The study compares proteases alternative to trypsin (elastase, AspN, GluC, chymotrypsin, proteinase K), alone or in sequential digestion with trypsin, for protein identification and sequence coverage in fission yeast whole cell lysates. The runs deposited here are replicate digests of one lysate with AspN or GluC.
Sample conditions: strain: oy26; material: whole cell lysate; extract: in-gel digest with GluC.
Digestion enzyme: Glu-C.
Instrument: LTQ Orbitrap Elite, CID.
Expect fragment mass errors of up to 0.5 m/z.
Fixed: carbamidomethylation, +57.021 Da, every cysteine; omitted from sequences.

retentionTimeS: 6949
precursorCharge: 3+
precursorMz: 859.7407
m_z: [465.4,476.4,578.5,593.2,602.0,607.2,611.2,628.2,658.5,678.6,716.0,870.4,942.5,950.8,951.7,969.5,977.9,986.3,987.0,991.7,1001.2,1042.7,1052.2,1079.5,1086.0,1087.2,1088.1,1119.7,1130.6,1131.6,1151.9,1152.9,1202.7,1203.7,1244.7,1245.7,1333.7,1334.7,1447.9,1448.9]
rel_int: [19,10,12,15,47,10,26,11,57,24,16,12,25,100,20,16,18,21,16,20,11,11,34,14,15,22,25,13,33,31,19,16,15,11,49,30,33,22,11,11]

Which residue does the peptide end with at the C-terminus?
Glutamate, symbol E.

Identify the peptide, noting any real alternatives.
[Acetyl]-SMFGIGKNNQTINPQNIAMAEQE (99%)

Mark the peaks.
  476.4 y4
  607.2 y5
  678.6 y6
  1130.6 y10
  1244.7 y11
  1086.0 y20++
  465.4 b4
  578.5 b5
  1119.7 b10
  611.2 b11++
  1333.7 b12
  1447.9 b13
  950.8 b17++
  986.3 b18++
  1087.2 b20++
  1151.9 b21++
  1202.7 b11-H2O
  602.0 b11-H2O++
  658.5 b12-H2O++
  1042.7 b19-H2O++
  991.7 b9 or y18-H2O++
  1203.7 b11-H2O M+1
  1245.7 y11 M+1
  1334.7 b12 M+1
  1448.9 b13 M+1

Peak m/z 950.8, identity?
Peak at m/z 950.8, assigned b17++: the first 17 residues (SMFGIGKNNQTINPQNI), charge 2+.

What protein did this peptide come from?
Mitochondrial import inner membrane translocase subunit tim10 (tim10, Q9UTE9), residues 2 to 24.

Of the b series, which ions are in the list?
b4, b5, b10, b11, b12, b13, b17, b18, b20 and b21.